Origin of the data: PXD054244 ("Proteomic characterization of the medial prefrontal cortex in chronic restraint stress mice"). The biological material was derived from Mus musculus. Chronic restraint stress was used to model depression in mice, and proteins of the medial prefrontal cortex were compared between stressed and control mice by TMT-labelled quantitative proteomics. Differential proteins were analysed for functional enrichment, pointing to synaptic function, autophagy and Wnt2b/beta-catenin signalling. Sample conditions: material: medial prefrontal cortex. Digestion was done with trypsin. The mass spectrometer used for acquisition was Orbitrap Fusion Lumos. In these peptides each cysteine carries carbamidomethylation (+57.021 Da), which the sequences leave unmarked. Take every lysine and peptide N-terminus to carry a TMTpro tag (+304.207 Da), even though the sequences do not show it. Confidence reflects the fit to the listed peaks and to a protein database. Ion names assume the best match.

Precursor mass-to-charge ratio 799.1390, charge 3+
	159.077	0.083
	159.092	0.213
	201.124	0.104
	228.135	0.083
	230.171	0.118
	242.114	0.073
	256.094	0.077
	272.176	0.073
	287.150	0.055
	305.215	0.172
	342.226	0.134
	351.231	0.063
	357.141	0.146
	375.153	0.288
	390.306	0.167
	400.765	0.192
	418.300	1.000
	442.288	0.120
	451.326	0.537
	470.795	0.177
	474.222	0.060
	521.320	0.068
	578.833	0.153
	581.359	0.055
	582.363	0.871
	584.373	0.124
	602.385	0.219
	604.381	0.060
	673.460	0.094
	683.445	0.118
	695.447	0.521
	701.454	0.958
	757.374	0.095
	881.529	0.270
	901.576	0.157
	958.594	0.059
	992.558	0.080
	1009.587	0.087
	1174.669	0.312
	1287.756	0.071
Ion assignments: y1 +K 451.33, y2 +M 582.36, y3 +L 695.45, y4 +W 881.53, y5 +Q 1009.59, b1 +I 418.30, b3 +PS 602.39, b4 +V 701.45, b6 +VT 901.58, b7 +G 958.59, b9 +TD 1174.67, b10 +I 1287.76, y5-NH3 992.56, b3-H2O 584.37, b4-H2O 683.45, a1 390.31, a4 673.46, TG internal 159.08, VT internal 201.12, VQ internal 228.14, TGTD internal 375.15, imm(W) 159.09, tag ion 305.22
Peptide call: IPSVVTGTDIVQWLMK (99%)
Modified residues: only the fixed ones
Formula: C98[13C]14H185N21[15N]4O29S
Explained intensity: 79%
Bonds covered: 12 of 15
Protein: Regulator of G-protein signaling 6 (Rgs6, Q9Z2H2)
Location: 56-71
Stretches of unproven order: P2-S3, V5-T6, T8-D9